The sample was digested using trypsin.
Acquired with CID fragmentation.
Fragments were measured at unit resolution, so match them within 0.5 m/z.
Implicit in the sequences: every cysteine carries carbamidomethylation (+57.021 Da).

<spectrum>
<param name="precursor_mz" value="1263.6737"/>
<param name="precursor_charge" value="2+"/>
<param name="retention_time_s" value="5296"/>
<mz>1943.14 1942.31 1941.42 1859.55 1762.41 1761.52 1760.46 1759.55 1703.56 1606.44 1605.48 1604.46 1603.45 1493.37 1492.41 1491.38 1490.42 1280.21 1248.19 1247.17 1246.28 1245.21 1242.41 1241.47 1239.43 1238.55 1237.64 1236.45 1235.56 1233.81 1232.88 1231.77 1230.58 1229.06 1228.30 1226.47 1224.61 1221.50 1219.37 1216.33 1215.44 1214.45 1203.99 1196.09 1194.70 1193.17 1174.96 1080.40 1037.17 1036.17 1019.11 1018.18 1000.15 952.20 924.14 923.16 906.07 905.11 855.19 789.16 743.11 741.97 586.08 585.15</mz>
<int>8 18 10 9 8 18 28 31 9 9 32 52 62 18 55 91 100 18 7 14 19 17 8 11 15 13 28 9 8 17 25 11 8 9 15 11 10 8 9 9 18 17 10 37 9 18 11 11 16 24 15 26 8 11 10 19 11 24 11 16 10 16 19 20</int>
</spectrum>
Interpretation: YSVCSAVGVLPLSLQYGFPIVEK
Est. probability: 90%
PTMs: only the fixed ones | Calculated monoisotopic mass: 2525.3240 Da | Precursor error: +3.5 ppm | Backbone bonds with an ion: 9 of 22 | Neutral mass: 2525.333 Da
Explained peaks:
  585.15 y5
  789.16 y7
  952.20 y8
  1080.40 y9
  1193.17 y10
  1280.21 y11
  1490.42 y13
  1603.45 y14
  1759.55 y16
  923.16 b9
  1036.17 b10
  1246.28 b12
  905.11 b9-H2O
  1018.18 b10-H2O
  1228.30 b12-H2O
  906.07 b9-H2O iso1
  924.14 b9 iso1
  1019.11 b10-H2O iso1
  1037.17 b10 iso1
  1247.17 b12 iso1
  1491.38 y13 iso1
  1604.46 y14 iso1
  1760.46 y16 iso1